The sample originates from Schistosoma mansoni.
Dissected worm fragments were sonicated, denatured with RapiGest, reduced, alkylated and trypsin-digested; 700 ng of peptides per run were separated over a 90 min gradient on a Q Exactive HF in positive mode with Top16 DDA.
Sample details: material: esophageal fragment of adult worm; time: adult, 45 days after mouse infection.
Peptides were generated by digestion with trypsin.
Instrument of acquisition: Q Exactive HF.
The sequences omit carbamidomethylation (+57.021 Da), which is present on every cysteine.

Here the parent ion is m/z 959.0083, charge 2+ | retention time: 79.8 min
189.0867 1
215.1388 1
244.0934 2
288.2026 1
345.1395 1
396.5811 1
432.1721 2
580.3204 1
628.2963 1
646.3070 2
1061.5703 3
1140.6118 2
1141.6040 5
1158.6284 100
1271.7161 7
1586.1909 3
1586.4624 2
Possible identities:
  LTSTDQIPPLFTWELR - 0.90
Chemical formula: C89H137N21O26; Calculated mass: 1916.0044 Da; Matched intensity: 94%; Backbone bonds with an ion: 5 of 15; Precursor neutral mass: 1916.002 Da; Order taken from the database: L1-T2, S3-Q6, P9-E14, L15-R16
Fragment assignments: 288.2026 (y2); 1061.5703 (y8); 1158.6284 (y9); 1271.7161 (y10); 215.1388 (b2); 646.3070 (b6); 1140.6118 (y9-H2O); 1141.6040 (y9-NH3); 628.2963 (b6-H2O); 189.0867 (int TS); 244.0934 (int DQ); 345.1395 (int TDQ); 432.1721 (int STDQ)